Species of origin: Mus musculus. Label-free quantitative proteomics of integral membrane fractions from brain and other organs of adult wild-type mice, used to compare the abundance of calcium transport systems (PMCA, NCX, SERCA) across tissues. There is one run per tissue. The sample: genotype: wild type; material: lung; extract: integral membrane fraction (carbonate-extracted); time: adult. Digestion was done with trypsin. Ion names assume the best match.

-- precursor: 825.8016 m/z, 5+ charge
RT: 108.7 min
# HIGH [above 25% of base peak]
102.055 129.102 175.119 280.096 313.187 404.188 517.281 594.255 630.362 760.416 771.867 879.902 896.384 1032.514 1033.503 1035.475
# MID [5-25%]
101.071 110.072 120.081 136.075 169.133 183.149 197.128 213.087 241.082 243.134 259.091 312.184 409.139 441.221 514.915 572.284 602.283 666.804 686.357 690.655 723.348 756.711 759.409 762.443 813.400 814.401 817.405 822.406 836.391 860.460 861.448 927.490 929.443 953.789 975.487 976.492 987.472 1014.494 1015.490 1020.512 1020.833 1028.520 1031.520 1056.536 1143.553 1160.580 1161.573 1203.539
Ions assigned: 175.119 -> y1 +R, 312.184 -> y2 +H, 441.221 -> y3 +E, 896.384 -> y7, 1203.539 -> y10 +GLH, 602.283 -> y10 2+, 666.804 -> y11 2+ +E, 723.348 -> y12 2+ +I, 771.867 -> y13 2+ +P, 514.915 -> y13 3+, 836.391 -> y14 2+ +E, 879.902 -> y15 2+ +S, 929.443 -> y16 2+ +V, 1035.475 -> y18 2+ +PD, 690.655 -> y18 3+, 953.789 -> y25 3+, 280.096 -> b2 +C(triox)K, 409.139 -> b3 +E, 594.255 -> b5 +GK, 1028.520 -> b18 2+, 756.711 -> b20 3+ +PD, 1031.520 -> b28 3+, 976.492 -> b17-NH3 2+, 822.406 -> parent-NH3 5+, 169.133 -> internal PV-CO, 197.128 -> internal PV, 213.087 -> internal PD, 243.134 -> internal IE, 102.055 -> immonium E, 110.072 -> immonium H, 120.081 -> immonium F, 136.075 -> immonium Y
Sequences that fit:
#1 C(triox)KEGKPVYISLPHFLHASPDVSEPIEGLHPNEDEHR [probable]
Chemical formula: C181H274N50O59S | Intensity explained: 52% | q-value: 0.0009 | Source protein: Platelet glycoprotein 4 (Cd36, Q08857) | Precursor neutral mass: 4123.972 Da | Order not fixed by the main ion series: C1-K2, G4-K5, P6-L11, P12-S18, P19-D20, G27-L28, P30-D33